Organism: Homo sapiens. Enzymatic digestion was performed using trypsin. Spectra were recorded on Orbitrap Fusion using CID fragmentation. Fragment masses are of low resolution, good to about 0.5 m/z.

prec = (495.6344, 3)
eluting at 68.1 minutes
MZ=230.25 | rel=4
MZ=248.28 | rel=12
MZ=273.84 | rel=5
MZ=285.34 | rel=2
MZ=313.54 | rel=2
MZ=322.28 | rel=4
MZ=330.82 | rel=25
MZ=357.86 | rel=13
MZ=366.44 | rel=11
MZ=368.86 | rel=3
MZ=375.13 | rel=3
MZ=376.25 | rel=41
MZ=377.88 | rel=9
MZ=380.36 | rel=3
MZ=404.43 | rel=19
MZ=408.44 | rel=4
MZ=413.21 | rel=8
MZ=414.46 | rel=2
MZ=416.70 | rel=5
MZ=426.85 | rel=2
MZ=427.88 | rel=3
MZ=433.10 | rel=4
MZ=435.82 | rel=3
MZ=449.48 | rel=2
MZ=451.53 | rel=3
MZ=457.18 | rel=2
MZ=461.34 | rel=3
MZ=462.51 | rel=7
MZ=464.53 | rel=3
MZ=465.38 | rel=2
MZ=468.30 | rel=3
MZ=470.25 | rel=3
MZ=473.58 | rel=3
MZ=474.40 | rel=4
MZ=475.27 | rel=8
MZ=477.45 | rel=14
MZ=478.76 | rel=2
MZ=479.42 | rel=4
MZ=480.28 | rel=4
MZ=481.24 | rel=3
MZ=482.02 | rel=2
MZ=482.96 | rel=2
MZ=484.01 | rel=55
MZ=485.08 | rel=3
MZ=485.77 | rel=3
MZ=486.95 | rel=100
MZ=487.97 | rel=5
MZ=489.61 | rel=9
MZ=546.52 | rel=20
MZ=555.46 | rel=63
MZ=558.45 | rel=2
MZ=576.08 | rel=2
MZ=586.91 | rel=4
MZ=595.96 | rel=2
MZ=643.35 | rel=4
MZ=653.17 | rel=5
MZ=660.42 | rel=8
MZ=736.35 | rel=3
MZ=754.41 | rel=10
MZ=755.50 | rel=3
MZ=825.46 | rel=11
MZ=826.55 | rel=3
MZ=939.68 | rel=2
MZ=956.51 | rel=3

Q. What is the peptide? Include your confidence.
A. [+229.1629]-YIFTANK[+42.0106]K[+229.1629]
How sure: 99%

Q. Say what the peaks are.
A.
376.25 → y1
660.42 → y3
330.82 → y3²⁺
366.44 → y4²⁺
416.70 → y5²⁺
754.41 → b4
377.88 → b4²⁺
825.46 → b5
413.21 → b5²⁺
470.25 → b6²⁺
555.46 → b7²⁺
643.35 → y3-NH3
357.86 → y4-NH3²⁺
404.43 → b5-H2O²⁺
546.52 → b7-H2O²⁺ or y2
489.61 → prec-H2O³⁺
755.50 → b4 M+1
826.55 → b5 M+1